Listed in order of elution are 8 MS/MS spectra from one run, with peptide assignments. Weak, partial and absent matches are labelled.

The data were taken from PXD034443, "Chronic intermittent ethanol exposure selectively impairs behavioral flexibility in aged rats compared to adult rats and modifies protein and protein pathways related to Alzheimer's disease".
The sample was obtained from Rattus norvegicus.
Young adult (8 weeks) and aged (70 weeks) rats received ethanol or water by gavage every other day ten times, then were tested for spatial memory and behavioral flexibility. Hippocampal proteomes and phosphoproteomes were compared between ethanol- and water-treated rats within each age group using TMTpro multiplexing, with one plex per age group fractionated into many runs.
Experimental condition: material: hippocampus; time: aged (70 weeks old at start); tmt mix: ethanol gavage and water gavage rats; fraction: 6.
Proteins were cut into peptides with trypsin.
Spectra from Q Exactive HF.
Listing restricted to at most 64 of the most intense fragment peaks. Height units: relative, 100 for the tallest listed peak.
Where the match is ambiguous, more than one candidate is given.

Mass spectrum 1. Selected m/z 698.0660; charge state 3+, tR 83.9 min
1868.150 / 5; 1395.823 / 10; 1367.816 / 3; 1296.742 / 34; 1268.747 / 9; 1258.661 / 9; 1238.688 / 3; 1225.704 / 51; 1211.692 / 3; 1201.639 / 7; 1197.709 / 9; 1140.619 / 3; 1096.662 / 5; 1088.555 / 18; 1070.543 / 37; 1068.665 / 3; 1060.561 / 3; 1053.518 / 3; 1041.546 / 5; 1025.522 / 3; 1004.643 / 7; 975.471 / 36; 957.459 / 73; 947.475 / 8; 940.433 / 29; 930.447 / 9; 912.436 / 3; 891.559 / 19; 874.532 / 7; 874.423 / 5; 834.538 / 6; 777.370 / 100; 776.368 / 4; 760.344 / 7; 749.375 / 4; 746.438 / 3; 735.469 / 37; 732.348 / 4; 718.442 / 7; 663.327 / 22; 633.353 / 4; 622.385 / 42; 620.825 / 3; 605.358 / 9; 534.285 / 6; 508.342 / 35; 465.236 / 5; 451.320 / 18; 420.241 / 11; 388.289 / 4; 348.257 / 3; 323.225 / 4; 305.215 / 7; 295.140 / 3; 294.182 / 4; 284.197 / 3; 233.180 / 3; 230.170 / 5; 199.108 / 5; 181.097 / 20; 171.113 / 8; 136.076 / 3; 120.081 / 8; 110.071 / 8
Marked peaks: 451.320 -> y1, 508.342 -> y2, 622.385 -> y3, 735.469 -> y4, 834.538 -> y5, 891.559 -> y6, 1004.643 -> y7, 420.241 -> b1, 534.285 -> b2, 663.327 -> b3, 777.370 -> b4, 874.423 -> b5, 975.471 -> b6, 1088.555 -> b7, 1201.639 -> b8, 1258.661 -> b9, 605.358 -> y3-17, 718.442 -> y4-17, 874.532 -> y6-17, 760.344 -> b4-17, 957.459 -> b6-18, 1070.543 -> b7-18, 749.375 -> a4, 947.475 -> a6, 1060.561 -> a7, 171.113 -> int LG, 181.097 -> int PT-18, 199.108 -> int PT, 284.197 -> int LLG, 305.215 -> whole tag
Top candidate: (+304.21)-N(+0.98)NENPTLLGVLNGK(+304.21), probability 95%
PTMs: a TMTpro tag on the N-terminus, deamidation on N1 and a TMTpro tag on K14; Bonds covered: 13 of 13; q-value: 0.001

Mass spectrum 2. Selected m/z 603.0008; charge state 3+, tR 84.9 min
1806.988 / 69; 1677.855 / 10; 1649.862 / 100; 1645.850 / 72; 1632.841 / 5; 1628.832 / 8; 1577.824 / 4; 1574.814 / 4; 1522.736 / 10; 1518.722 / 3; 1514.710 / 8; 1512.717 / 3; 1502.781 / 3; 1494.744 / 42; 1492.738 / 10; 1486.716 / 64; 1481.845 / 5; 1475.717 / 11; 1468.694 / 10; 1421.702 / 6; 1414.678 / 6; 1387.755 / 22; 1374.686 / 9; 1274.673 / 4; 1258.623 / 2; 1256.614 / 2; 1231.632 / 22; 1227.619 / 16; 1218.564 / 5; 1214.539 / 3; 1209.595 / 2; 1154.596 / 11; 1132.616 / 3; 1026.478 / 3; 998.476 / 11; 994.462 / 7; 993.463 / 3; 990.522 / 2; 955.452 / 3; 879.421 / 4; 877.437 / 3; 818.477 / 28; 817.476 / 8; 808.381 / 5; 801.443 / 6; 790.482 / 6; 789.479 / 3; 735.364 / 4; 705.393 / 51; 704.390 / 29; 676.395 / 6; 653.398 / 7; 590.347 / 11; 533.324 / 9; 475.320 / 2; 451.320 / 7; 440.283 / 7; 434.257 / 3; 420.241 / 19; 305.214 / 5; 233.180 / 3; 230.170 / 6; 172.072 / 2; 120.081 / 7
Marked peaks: 451.320 -> y1, 653.398 -> y3, 877.437 -> y5, 990.522 -> y6, 1274.673 -> y9, 1387.755 -> y10, 420.241 -> b1, 533.324 -> b2, 590.347 -> b3, 704.390 -> b4, 817.476 -> b5, 1154.596 -> b8, 676.395 -> a4, 789.479 -> a5, 1806.988 -> precursor, 305.214 -> whole tag
Top candidate: (+304.21)-DIGNIISDAMK(+304.21) with a sodium ion in place of a proton (+21.982 Da); the site is not settled, probability 90%

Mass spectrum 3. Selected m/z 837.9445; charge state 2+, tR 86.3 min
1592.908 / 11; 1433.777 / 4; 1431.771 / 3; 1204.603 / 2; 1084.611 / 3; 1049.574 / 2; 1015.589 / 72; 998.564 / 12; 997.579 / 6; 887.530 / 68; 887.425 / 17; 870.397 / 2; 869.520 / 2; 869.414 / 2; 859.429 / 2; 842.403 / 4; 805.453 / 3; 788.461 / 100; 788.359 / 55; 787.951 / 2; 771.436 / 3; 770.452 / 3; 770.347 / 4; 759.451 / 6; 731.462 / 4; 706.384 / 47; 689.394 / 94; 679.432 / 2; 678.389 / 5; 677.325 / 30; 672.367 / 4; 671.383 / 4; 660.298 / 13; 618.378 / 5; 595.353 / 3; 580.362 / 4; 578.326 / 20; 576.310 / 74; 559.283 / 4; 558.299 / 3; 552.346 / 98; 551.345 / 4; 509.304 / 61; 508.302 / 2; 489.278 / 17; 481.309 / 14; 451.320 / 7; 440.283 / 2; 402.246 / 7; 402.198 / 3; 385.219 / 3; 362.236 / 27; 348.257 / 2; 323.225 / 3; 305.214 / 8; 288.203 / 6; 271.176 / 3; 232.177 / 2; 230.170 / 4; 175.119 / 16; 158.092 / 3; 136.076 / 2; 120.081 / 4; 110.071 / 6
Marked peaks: 175.119 -> y1, 288.203 -> y2, 402.246 -> y3, 489.278 -> y4, 576.310 -> y5, 689.394 -> y6, 788.461 -> y7, 887.530 -> y8, 1015.589 -> y9, 508.302 -> y9^2, 362.236 -> b1, 509.304 -> b2, 660.298 -> b3, 788.359 -> b4, 887.425 -> b5, 158.092 -> y1-17, 271.176 -> y2-17, 385.219 -> y3-17, 558.299 -> y5-18, 559.283 -> y5-17, 671.383 -> y6-18, 672.367 -> y6-17, 770.452 -> y7-18, 771.436 -> y7-17, 869.520 -> y8-18, 997.579 -> y9-18, 998.564 -> y9-17, 770.347 -> b4-18, 869.414 -> b5-18, 870.397 -> b5-17, 481.309 -> a2, 859.429 -> a5, 402.198 -> int ISSN, 440.283 -> int QVVI, 120.081 -> F immonium, 305.214 -> whole tag
Top candidate: (+304.21)-GFC(+47.98)QVVISSNLR, probability 90%
PTMs: a TMTpro tag on the N-terminus and trioxidation on C3; Bonds covered: 11 of 11; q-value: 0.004

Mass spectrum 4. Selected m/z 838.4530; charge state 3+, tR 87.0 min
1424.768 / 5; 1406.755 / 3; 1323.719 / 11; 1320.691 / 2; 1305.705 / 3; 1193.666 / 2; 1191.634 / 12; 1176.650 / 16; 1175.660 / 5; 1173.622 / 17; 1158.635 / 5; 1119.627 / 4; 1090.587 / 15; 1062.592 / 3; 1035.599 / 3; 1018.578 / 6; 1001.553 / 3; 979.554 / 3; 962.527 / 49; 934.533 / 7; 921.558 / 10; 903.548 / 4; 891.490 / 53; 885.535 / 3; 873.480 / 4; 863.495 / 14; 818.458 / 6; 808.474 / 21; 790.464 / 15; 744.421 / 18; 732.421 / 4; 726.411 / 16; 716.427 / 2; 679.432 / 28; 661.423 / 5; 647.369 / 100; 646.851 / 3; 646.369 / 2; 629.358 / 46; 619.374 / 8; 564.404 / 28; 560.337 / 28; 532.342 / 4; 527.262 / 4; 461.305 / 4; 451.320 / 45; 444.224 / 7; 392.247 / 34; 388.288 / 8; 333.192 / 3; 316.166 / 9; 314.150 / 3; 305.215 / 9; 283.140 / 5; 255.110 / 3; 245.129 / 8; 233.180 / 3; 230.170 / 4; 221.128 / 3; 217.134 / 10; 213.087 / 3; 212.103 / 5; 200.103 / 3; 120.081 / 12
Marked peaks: 451.320 -> y1, 564.404 -> y2, 679.432 -> y3, 808.474 -> y4, 921.558 -> y5, 1035.599 -> y6, 1175.660 -> y8, 392.247 -> b1, 560.337 -> b3, 647.369 -> b4, 744.421 -> b5, 891.490 -> b6, 962.527 -> b7, 1090.587 -> b8, 1191.634 -> b9, 661.423 -> y3-18, 790.464 -> y4-18, 903.548 -> y5-18, 1018.578 -> y6-17, 1158.635 -> y8-17, 1305.705 -> y9-17, 1406.755 -> y10-17, 629.358 -> b4-18, 726.411 -> b5-18, 873.480 -> b6-18, 1173.622 -> b9-18, 1320.691 -> b10-18, 461.305 -> a2, 532.342 -> a3, 619.374 -> a4, 716.427 -> a5, 863.495 -> a6, 934.533 -> a7, 1062.592 -> a8, 200.103 -> int AQ, 217.134 -> int PF-28, 245.129 -> int PF, 255.110 -> int GT(-18.01)N, 316.166 -> int PFA, 444.224 -> int PFAQ, 120.081 -> F immonium, 305.215 -> whole tag
Top candidate: (+304.21)-SPASPFAQTFGT(-18.01)NLEDIK(+304.21), probability 70% or (+304.21)-SPASPFAQT(-18.01)FGTNLEDIK(+304.21), probability 10% or other, probability 20%
These differ only in where the modification sits.

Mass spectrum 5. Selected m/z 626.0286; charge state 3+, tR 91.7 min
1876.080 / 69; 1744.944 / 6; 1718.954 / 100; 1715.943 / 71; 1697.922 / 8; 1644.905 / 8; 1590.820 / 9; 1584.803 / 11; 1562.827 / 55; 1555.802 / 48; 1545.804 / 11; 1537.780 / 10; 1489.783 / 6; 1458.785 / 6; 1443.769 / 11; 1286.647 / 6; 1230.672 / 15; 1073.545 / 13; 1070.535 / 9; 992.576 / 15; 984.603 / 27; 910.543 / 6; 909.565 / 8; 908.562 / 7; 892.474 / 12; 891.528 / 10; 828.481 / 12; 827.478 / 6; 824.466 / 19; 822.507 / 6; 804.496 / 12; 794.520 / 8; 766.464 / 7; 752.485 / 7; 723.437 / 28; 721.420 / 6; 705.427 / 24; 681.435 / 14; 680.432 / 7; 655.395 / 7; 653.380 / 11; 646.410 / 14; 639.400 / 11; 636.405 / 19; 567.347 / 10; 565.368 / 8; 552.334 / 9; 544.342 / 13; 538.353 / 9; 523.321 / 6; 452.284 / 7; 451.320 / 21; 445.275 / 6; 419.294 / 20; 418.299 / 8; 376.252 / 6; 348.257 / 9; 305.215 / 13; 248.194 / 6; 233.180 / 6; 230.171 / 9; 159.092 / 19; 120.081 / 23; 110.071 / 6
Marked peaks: no ion series assigned
Top candidate: no peptide assigned

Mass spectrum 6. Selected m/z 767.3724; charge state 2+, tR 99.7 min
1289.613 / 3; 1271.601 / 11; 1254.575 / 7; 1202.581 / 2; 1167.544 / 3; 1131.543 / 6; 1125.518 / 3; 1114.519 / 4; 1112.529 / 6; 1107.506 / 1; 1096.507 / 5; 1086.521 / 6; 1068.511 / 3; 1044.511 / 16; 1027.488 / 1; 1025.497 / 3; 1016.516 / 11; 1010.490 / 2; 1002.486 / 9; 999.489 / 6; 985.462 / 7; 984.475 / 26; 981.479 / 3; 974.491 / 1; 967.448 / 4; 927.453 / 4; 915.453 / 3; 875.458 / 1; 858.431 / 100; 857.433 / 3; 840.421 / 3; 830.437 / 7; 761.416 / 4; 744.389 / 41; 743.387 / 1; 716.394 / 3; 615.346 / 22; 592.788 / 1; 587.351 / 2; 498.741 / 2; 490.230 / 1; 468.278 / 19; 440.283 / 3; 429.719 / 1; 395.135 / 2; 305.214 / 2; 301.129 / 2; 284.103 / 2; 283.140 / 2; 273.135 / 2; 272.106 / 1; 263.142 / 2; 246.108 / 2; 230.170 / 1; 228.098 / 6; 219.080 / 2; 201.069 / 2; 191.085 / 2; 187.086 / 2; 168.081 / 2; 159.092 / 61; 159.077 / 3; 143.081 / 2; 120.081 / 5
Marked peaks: 263.142 -> y2, 490.230 -> y5, 468.278 -> b1, 615.346 -> b2, 744.389 -> b3, 858.431 -> b4, 1044.511 -> b5, 1131.543 -> b6, 1202.581 -> b7, 1271.601 -> b8, 840.421 -> b4-18, 1027.488 -> b5-17, 1114.519 -> b6-17, 1254.575 -> b8-17, 440.283 -> a1, 587.351 -> a2, 716.394 -> a3, 830.437 -> a4, 1016.516 -> a5, 159.077 -> int SA, 201.069 -> int S(-18.01)M, 228.098 -> int SAS(-18.01), 272.106 -> int AS(-18.01)M, 273.135 -> int NW-28, 301.129 -> int NW, 120.081 -> F immonium, 159.092 -> W immonium, 305.214 -> whole tag
Top candidate: (+304.21)-YFENWSAS(-18.01)MI, probability 80% or other, probability 20%

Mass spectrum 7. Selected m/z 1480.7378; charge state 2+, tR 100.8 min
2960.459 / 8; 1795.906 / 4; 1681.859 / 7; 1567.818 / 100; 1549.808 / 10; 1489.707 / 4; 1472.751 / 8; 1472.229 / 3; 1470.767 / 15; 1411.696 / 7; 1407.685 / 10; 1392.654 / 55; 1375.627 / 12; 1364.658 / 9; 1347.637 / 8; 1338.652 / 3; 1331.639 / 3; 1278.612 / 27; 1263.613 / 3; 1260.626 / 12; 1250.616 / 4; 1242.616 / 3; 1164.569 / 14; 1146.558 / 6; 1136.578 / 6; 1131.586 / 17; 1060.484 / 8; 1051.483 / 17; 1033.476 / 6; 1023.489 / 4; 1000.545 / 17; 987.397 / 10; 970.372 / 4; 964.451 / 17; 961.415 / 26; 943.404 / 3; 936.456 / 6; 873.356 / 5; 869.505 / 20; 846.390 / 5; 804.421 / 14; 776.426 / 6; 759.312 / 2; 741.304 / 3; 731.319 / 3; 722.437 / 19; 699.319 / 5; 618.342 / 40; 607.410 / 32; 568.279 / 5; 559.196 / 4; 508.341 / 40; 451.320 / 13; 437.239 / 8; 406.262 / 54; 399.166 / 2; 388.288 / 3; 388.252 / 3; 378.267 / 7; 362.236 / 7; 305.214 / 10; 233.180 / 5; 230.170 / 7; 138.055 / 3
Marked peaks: 451.320 -> y1, 508.341 -> y2, 607.410 -> y3, 722.437 -> y4, 869.505 -> y5, 1000.545 -> y6, 1131.586 -> y7, 1260.626 -> y8, 1470.767 -> y10, 1567.818 -> y11, 1681.859 -> y12, 1795.906 -> y13, 406.262 -> b1, 618.342 -> b3, 804.421 -> b4, 964.451 -> b5, 1051.483 -> b6, 1164.569 -> b7, 1278.612 -> b8, 1392.654 -> b9, 1489.707 -> b10, 1242.616 -> y8-18, 1549.808 -> y11-18, 1033.476 -> b6-18, 1146.558 -> b7-18, 1375.627 -> b9-17, 378.267 -> a1, 776.426 -> a4, 936.456 -> a5, 1023.489 -> a6, 1136.578 -> a7, 1250.616 -> a8, 1364.658 -> a9, 399.166 -> int PDW, 437.239 -> int PPLE, 559.196 -> int PDWC(+57.02), 568.279 -> int PPLEM, 699.319 -> int PPLEMM, 759.312 -> int PDWC(+57.02)SL, 305.214 -> whole tag
Top candidate: (+304.21)-TPDWC(+57.02)SLNNPPLEMMFDVGK(+304.21) via the M+1 peak, probability 99%
PTMs: a TMTpro tag on the N-terminus, carbamidomethylation on C5 and a TMTpro tag on K20; Bonds covered: 17 of 19; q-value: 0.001

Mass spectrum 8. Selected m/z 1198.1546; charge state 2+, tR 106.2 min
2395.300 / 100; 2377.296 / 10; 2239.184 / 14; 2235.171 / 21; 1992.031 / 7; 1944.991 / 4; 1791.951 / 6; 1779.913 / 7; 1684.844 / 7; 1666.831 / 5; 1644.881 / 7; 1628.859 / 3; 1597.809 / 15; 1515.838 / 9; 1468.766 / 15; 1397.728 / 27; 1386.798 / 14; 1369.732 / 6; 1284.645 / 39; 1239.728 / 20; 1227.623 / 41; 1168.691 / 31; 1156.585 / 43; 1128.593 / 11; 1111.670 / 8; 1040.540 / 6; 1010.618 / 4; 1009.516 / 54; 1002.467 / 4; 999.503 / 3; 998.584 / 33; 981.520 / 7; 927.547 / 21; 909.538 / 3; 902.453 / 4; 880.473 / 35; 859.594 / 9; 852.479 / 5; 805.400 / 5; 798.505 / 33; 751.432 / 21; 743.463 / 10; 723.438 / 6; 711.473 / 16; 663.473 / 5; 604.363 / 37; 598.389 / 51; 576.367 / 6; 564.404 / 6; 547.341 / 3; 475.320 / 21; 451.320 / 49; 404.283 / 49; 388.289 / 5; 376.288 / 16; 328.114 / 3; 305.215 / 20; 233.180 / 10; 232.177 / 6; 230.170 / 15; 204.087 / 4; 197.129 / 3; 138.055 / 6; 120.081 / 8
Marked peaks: 451.320 -> y1, 598.389 -> y2, 711.473 -> y3, 798.505 -> y4, 927.547 -> y5, 998.584 -> y6, 1111.670 -> y7, 1168.691 -> y8, 1239.728 -> y9, 1386.798 -> y10, 1515.838 -> y11, 1644.881 -> y12, 1791.951 -> y13, 1992.031 -> y15, 404.283 -> b1, 475.320 -> b2, 604.363 -> b3, 751.432 -> b4, 880.473 -> b5, 1009.516 -> b6, 1156.585 -> b7, 1227.623 -> b8, 1284.645 -> b9, 1397.728 -> b10, 1468.766 -> b11, 1597.809 -> b12, 1684.844 -> b13, 1944.991 -> b15, 909.538 -> y5-18, 1666.831 -> b13-18, 1779.913 -> b14-18, 376.288 -> a1, 576.367 -> a3, 723.438 -> a4, 852.479 -> a5, 981.520 -> a6, 1128.593 -> a7, 1369.732 -> a10, 2395.300 -> precursor, 120.081 -> F immonium, 305.215 -> whole tag
Top candidate: (+304.21)-VAEFEEFAGLAESIFK(+304.21), probability 99%
PTMs: a TMTpro tag on the N-terminus and a TMTpro tag on K16; Bonds covered: 15 of 15; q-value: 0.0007; Termini: one end was not made by the enzyme